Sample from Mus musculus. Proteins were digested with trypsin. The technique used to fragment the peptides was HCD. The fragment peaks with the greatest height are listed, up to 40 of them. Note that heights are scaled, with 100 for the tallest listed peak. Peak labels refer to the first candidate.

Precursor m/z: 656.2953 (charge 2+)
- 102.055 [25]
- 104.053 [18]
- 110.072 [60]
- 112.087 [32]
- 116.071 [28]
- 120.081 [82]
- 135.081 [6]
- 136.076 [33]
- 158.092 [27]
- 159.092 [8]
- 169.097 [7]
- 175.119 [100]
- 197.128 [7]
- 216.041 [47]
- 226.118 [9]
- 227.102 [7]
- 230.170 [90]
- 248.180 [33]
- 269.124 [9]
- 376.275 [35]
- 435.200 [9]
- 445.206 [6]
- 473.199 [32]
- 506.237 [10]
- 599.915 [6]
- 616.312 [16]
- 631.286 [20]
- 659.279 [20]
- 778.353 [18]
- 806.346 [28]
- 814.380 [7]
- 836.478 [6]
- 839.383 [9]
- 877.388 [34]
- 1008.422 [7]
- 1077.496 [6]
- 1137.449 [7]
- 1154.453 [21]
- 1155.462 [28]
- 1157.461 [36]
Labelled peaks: 175.119 is y1, 435.200 is y3, 506.237 is y4, 839.383 is y6, 473.199 is b1, 659.279 is b2, 806.346 is b3, 877.388 is b4, 1008.422 is b5, 158.092 is y1-NH3, 445.206 is a1, 631.286 is a2, 778.353 is a3, 102.055 is E immonium, 104.053 is M immonium, 112.087 is R-NH3 immonium, 120.081 is F immonium, 136.076 is Y immonium, 159.092 is W immonium, 216.041 is Y(ph) immonium, 230.170 is tag ion
Candidates, best first:
1. [TMT6plex]-Y[Phospho]WFAMER: firm, 99%
Precursor mass error: +2.9 ppm; Species: Mus musculus; Precursor neutral mass: 1310.576 Da; Residues the ladder does not order: none